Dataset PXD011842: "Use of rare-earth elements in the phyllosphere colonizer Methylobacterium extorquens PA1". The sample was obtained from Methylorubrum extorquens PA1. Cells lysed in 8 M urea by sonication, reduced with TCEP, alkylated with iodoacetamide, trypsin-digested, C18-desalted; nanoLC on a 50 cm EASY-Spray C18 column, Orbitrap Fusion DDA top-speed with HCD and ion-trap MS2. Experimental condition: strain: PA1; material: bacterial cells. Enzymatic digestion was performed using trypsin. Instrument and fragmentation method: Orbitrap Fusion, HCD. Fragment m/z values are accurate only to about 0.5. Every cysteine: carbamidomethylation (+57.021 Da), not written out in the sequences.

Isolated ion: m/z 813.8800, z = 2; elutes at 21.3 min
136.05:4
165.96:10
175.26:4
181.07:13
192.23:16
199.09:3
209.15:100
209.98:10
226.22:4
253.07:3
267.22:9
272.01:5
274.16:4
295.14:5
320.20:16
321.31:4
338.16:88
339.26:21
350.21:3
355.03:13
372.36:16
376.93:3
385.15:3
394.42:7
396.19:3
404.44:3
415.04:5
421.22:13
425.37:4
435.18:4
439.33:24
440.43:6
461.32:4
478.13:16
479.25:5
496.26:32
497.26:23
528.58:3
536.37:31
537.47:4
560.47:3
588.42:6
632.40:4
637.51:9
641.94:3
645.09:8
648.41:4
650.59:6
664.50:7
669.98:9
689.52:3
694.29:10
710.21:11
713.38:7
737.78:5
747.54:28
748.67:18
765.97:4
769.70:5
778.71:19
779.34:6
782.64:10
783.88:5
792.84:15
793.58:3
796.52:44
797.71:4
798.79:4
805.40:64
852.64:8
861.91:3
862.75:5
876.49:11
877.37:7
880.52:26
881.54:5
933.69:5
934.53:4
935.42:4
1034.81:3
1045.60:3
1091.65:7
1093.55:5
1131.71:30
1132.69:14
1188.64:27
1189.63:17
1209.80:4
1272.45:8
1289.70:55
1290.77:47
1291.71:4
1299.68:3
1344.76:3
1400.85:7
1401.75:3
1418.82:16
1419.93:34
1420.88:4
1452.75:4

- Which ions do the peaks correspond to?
  175.26: y1+, 536.37: y4+, 747.54: y6+, 876.49: y7+, 1131.71: y10+, 1289.70: y12+, 1418.82: y13+, 710.21: y13++, 778.71: y14++, 209.15: b2+, 496.26: b5+, 694.29: b7+, 880.52: b9+, 1091.65: b11+, 1452.75: b14+, 632.40: y5-H2O+, 320.20: b3-H2O+, 181.07: a2+, 338.16: b3+ or y2+, 421.22: b4-H2O+ or y3-H2O+, 439.33: y3+ or b4+, 1188.64: y11+ or b12+, 537.47: y4+ isotope, 748.67: y6+ isotope, 877.37: y7+ isotope, 881.54: b9+ isotope, 1132.69: y10+ isotope, 1290.77: y12+ isotope

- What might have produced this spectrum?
  AHETGPTGEPNPTYR
Estimated confidence: very high, 99%

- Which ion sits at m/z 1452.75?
  At m/z 1452.75: b14+, corresponding to the first 14 residues (AHETGPTGEPNPTY), charge 1+.

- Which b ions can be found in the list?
  b2, b5, b7, b9, b11 and b14.